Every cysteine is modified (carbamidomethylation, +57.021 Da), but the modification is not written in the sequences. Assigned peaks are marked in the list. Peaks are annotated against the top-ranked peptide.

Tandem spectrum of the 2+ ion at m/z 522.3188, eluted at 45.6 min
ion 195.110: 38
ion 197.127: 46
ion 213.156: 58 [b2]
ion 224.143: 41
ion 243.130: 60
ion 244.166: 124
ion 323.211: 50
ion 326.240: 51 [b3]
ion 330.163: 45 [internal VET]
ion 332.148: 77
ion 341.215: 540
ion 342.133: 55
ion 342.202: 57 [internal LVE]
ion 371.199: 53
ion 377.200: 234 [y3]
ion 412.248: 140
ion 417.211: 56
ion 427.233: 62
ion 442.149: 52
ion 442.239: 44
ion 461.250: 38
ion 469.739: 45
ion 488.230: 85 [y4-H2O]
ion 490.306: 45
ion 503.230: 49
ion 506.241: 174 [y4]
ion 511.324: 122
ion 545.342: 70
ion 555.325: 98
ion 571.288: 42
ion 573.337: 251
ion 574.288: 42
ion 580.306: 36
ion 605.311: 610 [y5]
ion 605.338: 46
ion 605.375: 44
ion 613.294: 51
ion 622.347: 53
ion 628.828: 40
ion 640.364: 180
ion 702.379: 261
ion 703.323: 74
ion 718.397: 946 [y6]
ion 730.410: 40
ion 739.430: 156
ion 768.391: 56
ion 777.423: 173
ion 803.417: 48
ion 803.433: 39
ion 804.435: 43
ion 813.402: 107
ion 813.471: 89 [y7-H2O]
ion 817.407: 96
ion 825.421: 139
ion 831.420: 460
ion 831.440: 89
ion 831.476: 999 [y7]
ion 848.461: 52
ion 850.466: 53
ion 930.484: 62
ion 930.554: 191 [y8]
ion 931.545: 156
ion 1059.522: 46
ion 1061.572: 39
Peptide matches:
* LVILVETEK (prob. 0.99)
Calculated monoisotopic mass: 1042.6274 Da | Precursor error: -4.2 ppm | Bonds covered: 6 of 8 | Protein's organism: Homo sapiens | Stretches of unproven order: T7-K9

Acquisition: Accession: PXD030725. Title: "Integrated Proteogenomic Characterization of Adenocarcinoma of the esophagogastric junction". The sample was sourced from Homo sapiens. Conditions of this sample: material: esophagogastric junction tissue. Proteins were cut into peptides with trypsin. The spectra were recorded on autoflex.